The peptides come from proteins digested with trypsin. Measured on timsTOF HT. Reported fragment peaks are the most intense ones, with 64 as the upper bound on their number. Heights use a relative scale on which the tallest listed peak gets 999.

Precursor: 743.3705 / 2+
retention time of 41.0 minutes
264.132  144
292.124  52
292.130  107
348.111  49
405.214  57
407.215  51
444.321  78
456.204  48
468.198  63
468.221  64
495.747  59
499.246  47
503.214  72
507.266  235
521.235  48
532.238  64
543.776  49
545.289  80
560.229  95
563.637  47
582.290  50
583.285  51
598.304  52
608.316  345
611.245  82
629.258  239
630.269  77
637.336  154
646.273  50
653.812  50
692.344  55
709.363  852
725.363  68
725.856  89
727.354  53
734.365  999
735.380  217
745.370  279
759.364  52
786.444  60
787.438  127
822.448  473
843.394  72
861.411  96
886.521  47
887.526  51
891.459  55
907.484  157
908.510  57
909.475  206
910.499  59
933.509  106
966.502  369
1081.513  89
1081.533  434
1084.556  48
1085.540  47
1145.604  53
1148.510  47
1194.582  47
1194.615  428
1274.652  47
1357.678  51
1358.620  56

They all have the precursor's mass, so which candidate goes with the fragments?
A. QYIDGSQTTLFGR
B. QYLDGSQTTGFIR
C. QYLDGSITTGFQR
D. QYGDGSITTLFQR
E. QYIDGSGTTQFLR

Result: C, QYLDGSITTGFQR.

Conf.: 0.99
Fragment annotation: 264.13 is a2; 292.13 is b2; 405.21 is b3; 503.21 is b4-NH3; 507.27 is y4; 608.32 is y5; 692.34 is y6-NH3; 709.36 is y6; 734.37 is p-H2O++; 759.36 is b7-H2O; 822.45 is y7; 909.48 is y8; 966.50 is y9; 1081.53 is y10; 1194.62 is y11; 1357.68 is y12